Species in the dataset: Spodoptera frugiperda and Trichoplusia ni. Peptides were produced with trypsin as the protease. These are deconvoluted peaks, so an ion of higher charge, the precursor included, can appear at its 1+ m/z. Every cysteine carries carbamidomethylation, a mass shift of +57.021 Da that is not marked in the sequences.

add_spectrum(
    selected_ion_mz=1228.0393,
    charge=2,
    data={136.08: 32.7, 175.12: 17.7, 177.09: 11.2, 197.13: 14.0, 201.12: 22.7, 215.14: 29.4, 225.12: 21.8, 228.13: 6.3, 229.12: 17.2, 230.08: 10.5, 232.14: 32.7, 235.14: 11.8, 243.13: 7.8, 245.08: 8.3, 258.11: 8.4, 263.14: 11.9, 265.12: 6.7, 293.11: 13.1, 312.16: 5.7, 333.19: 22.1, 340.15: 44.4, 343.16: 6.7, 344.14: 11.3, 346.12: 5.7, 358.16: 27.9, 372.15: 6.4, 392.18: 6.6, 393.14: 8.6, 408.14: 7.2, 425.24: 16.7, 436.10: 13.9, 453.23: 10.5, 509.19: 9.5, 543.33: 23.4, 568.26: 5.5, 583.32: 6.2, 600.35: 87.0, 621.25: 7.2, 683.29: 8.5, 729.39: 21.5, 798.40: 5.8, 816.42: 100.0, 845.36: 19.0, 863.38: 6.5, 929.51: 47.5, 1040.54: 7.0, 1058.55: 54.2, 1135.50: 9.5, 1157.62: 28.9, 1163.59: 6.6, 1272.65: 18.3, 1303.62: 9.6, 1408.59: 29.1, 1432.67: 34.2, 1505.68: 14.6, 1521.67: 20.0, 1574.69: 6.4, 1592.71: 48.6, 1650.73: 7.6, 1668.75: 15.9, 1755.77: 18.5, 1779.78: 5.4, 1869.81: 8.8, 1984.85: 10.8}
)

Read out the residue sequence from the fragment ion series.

Neutral mass 2454.064 Da (precursor m/z 1228.0393, 2+).

y series, reading in from the C-terminus, initial value water plus a proton (19.018):
y1 175.12: +156.10 = R
y2 232.14: +57.02 = G
y3 333.19: +101.05 = T
y5 543.33: +210.14 = perhaps L/I + P (order unknown)
y6 600.35: +57.02 = G
y7 729.39: +129.04 = E
y8 816.42: +87.03 = S
y9 929.51: +113.09 = L/I
y10 1058.55: +129.04 = E
y11 1157.62: +99.07 = V
y12 1272.65: +115.03 = D
y13 1432.67: +160.02 = C(+57.02)
y14 1592.71: +160.04 = C(+57.02)
y15 1755.77: +163.06 = Y
y16 1869.81: +114.04 = N
y17 1984.85: +115.04 = D
Remaining mass between the last y ion and MH+: 470.22 = residues not identified by this step

b fragments, read from the N-terminus, starting with one proton (1.007):
b2 243.13: +242.12 = perhaps E + L/I, or K + N (order unknown)
b3 358.16: +115.03 = D
b? 863.38: +505.22 = residues not identified by this step

Between the cleavages of b 358.16 and y 1984.85, by the precursor mass: 113.07 = L/I

These singly charged ions give only part of the sequence: [242.12]DLDNYCCDVELSEG[210.14]TGR. L = Leu or Ile.

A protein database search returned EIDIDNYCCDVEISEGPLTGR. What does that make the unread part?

242.12 = EI (calculated 242.127)
210.14 = PL (calculated 210.137)
Total: 2454.068 Da calculated, 2454.064 Da from the precursor.

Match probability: 99%
Interpreted peaks: y1+ at 175.12, y2+ at 232.14, y3+ at 333.19, y5+ at 543.33, y6+ at 600.35, y7+ at 729.39, y8+ at 816.42, y9+ at 929.51, y10+ at 1058.55, y11+ at 1157.62, y12+ at 1272.65, y13+ at 1432.67, y14+ at 1592.71, y15+ at 1755.77, y16+ at 1869.81, y17+ at 1984.85, b2+ at 243.13, b3+ at 358.16, b7+ at 863.38, y6-NH3+ at 583.32, y8-H2O+ at 798.40, y10-H2O+ at 1040.54, y14-H2O+ at 1574.69, b2-H2O+ at 225.12, b3-H2O+ at 340.15, b4-H2O+ at 453.23, b5-H2O+ at 568.26, b6-NH3+ at 683.29, b7-H2O+ at 845.36, a2+ at 215.14, int(IS) at 201.12, int(ID) at 229.12, int(DN) at 230.08, int(IDN) at 343.16, int(DID) at 344.14, int(DNY) at 393.14, int(CCD) at 436.10, immonium Y at 136.08